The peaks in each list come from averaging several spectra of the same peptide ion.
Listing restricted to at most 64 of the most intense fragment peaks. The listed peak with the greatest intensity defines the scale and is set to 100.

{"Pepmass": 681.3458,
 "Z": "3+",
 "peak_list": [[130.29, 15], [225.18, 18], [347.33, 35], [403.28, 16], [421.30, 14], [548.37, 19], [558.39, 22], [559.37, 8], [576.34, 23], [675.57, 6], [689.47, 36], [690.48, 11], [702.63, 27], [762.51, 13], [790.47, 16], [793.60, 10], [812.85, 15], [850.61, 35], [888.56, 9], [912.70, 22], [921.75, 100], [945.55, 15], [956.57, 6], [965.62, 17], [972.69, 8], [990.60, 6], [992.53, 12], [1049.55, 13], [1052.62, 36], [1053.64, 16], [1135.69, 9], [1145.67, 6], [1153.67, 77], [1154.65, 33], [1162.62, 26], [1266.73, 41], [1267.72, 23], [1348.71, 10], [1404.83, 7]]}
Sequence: SLSTYSHLTSDGIWFSIK, very high
Chemical formula: C94H140N22O29; Explained intensity: 62%; Residues whose order the peaks leave open: S1-L2, S3-S6, I13-F15, S16-K18
Fragment ions: 347.33: y(3) | 675.57: p-18^3+ | 702.63: y(12)^2+ | 793.60: y(6) | 850.61: y(7) | 912.70: y(16)-18^2+ | 921.75: y(16)^2+ | 965.62: y(8) | 972.69: b(9)-18 | 990.60: b(9) | 1049.55: a(10) | 1052.62: y(9) | 1053.64: y(9) M+1 | 1135.69: y(10)-18 | 1153.67: y(10) | 1154.65: y(10) M+1 | 1266.73: y(11) | 1267.72: y(11) M+1

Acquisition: The sample comes from Zea mays. Frag. method: HCD. Expect fragment mass errors of up to 0.5 m/z.